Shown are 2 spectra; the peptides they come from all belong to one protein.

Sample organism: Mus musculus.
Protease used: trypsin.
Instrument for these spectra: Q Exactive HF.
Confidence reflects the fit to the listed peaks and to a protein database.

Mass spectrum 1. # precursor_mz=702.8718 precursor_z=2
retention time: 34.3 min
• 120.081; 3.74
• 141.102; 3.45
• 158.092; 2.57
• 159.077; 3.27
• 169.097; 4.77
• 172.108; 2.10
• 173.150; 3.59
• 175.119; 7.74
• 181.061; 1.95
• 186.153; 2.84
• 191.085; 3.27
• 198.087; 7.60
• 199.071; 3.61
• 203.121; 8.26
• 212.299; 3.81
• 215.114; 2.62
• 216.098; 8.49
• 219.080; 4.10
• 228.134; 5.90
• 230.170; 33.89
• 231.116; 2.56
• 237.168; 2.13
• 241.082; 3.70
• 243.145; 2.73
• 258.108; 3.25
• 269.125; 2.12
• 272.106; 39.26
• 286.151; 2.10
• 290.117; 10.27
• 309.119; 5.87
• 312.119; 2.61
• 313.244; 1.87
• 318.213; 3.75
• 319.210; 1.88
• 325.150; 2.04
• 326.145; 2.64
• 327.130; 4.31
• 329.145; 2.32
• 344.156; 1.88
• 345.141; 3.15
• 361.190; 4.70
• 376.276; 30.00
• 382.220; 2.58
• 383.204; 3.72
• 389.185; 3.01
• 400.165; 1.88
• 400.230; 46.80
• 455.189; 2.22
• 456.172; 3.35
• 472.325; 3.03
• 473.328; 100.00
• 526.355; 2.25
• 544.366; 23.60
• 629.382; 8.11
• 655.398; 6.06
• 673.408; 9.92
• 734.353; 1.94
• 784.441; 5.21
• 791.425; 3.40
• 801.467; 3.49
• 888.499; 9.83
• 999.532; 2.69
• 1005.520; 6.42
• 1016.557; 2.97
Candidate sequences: {"ASMVQSQEAPK(tmt)": 0.99}
Assigned peaks: int AP-CO at 141.10; b2 at 159.08; int AP at 169.10; int SM-CO at 191.09; int QS-H2O at 198.09; int MV-CO at 203.12; int QS at 216.10; int SM at 219.08; int VQ at 228.13; tag ion at 230.17; int MV at 231.12; int QE at 258.11; b3-H2O at 272.11; b3 at 290.12; int QSQ-H2O at 326.15; int SQE-H2O at 327.13; int QEA at 329.15; int QSQ at 344.16; int SQE at 345.14; a4 at 361.19; y1 at 376.28; b4 at 389.19; y2 at 473.33; y3-H2O at 526.36; y3 at 544.37; y4-H2O at 655.40; y4 at 673.41; y5-NH3 at 784.44; y5 at 801.47; y6 at 888.50; y7-NH3 at 999.53; y7 at 1016.56

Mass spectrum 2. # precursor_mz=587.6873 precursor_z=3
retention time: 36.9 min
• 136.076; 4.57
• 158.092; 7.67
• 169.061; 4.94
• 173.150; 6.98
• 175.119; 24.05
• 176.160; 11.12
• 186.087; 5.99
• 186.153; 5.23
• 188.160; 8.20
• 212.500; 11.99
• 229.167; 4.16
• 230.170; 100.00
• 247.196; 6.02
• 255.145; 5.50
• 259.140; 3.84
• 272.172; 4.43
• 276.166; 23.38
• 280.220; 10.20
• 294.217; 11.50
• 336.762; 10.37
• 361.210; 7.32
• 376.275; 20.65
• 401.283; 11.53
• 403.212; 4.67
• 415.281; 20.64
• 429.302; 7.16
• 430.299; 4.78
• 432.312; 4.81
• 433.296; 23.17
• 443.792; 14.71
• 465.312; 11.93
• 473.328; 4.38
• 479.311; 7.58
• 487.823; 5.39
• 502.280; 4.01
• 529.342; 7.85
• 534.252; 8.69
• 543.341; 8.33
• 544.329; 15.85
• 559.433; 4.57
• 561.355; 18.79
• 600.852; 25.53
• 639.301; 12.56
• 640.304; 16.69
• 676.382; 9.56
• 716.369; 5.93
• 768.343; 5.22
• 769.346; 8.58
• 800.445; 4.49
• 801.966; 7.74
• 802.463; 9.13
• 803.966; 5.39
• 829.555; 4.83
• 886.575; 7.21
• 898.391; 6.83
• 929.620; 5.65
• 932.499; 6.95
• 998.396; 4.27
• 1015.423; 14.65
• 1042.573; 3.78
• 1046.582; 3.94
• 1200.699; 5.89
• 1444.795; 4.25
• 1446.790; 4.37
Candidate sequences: {"(tmt)-K(tmt)IEGAQN(deam)QGK(tmt)": 0.99}
Assigned peaks: tag ion at 230.17; b1 2+ at 294.22; y1 at 376.28; b3 2+ at 415.28; y2 at 433.30; b4 2+ at 443.79; b5 2+ at 479.31; b6 2+ at 543.34; y3-NH3 at 544.33; a1 at 559.43; y3 at 561.36; b7 2+ at 600.85; y4 at 676.38; b3 at 829.56; b4 at 886.58; y7 at 932.50; b7 at 1200.70

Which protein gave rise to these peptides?
Ribosome-binding protein 1 (Rrbp1, Q99PL5).